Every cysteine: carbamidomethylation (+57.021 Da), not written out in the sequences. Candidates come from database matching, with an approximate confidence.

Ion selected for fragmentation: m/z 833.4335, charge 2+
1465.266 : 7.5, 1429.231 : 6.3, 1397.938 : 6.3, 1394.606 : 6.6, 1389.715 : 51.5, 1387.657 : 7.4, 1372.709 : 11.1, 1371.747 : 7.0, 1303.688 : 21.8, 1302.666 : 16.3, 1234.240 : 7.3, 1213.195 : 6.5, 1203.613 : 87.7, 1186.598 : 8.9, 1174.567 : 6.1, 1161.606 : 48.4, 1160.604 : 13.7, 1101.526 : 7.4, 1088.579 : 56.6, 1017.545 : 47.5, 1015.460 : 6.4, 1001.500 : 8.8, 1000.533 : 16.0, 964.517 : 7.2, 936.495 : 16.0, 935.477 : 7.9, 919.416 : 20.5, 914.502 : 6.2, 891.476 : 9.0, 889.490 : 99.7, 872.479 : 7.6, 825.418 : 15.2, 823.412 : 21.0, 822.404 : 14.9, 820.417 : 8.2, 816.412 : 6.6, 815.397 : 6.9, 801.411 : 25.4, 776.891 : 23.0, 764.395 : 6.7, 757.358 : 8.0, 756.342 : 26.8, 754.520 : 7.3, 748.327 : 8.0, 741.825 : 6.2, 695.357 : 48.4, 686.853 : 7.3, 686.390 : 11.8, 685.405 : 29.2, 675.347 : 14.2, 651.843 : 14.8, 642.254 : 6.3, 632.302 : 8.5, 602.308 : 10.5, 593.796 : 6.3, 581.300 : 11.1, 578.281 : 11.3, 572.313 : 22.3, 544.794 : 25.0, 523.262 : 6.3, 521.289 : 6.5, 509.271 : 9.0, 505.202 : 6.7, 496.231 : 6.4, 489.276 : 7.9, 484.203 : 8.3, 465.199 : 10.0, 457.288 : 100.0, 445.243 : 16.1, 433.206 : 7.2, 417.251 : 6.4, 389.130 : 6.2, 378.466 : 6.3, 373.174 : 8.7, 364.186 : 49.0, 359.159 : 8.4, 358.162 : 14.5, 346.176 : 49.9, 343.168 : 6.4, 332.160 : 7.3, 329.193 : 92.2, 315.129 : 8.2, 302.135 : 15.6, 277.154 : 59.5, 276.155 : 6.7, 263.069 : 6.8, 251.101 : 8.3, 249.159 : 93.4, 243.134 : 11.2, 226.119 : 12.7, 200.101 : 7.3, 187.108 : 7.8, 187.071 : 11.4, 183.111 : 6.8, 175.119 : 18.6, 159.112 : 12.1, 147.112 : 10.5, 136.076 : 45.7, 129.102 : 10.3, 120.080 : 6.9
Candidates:
1. LYSVDAQGFLDKPGR | very strong, 99%
PTMs: none
Molecular formula: C75H116N20O23
Monoisotopic mass: 1664.8522 Da
Mass error: +0.1 ppm
Explained intensity: 65%
Bonds covered: 12 of 14
Precursor neutral mass: 1664.852 Da
Matched peaks: 120.080 [immonium F]; 136.076 [immonium Y]; 159.112 [SV-CO internal]; 175.119 [y(1)+]; 187.071 [DA internal]; 187.108 [SV internal]; 200.101 [AQ internal]; 249.159 [a(2)+]; 251.101 [YS internal]; 277.154 [b(2)+]; 302.135 [SVD internal]; 315.129 [DAQ internal]; 329.193 [y(3)+]; 346.176 [b(3)-H2O+]; 364.186 [b(3)+]; 373.174 [SVDA internal]; 433.206 [GFLD internal]; 445.243 [y(8)++]; 457.288 [y(4)+]; 465.199 [YSVD internal]; 509.271 [y(9)++]; 544.794 [y(10)++]; 572.313 [y(5)+]; 578.281 [b(5)+]; 593.796 [y(11)-NH3++]; 602.308 [y(11)++]; 651.843 [y(12)++]; 685.405 [y(6)+]; 686.853 [y(13)-NH3++]; 695.357 [y(13)++]; 776.891 [y(14)++]; 889.490 [y(8)+]; 1017.545 [y(9)+]; 1088.579 [y(10)+]; 1203.613 [y(11)+]; 1302.666 [y(12)+]; 1389.715 [y(13)+]

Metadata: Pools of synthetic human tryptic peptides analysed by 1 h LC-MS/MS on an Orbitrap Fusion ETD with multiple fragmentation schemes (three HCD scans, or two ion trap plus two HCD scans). Sample conditions: run type: standard. Fragmented using HCD. No biological sample was used; the peptides were synthesised.